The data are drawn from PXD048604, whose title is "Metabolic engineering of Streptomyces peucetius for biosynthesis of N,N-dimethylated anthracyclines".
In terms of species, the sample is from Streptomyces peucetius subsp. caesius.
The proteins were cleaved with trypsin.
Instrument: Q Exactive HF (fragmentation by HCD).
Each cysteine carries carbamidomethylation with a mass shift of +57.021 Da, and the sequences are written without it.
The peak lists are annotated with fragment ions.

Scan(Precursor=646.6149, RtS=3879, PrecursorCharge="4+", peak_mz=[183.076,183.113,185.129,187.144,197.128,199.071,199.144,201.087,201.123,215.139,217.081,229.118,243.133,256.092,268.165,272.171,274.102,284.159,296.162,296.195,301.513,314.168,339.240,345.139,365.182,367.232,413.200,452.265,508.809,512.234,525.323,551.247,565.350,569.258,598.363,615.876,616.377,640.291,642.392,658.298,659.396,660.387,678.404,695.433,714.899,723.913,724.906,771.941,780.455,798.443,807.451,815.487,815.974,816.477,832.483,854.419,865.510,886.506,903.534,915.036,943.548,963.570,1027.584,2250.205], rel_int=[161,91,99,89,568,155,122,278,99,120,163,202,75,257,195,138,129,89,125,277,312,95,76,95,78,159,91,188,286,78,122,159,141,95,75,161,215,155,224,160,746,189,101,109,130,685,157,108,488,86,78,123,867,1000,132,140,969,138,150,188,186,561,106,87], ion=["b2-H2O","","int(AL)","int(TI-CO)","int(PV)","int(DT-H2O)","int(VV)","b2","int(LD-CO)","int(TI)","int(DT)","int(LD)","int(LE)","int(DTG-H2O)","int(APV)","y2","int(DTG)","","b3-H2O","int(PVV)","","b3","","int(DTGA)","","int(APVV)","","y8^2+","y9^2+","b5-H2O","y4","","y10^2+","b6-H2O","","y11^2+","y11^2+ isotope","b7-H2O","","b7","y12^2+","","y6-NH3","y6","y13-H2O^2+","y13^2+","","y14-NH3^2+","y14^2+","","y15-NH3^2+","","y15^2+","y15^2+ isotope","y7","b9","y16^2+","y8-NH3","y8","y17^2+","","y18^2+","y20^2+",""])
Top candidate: EALDTGAPVVALESTIIAHGLPRPR
How sure: 0.99
Other contenders: none close
Formula: C114H191N33O35 | Calculated monoisotopic mass: 2582.4180 Da | Backbone bonds with an ion: 18 of 24 | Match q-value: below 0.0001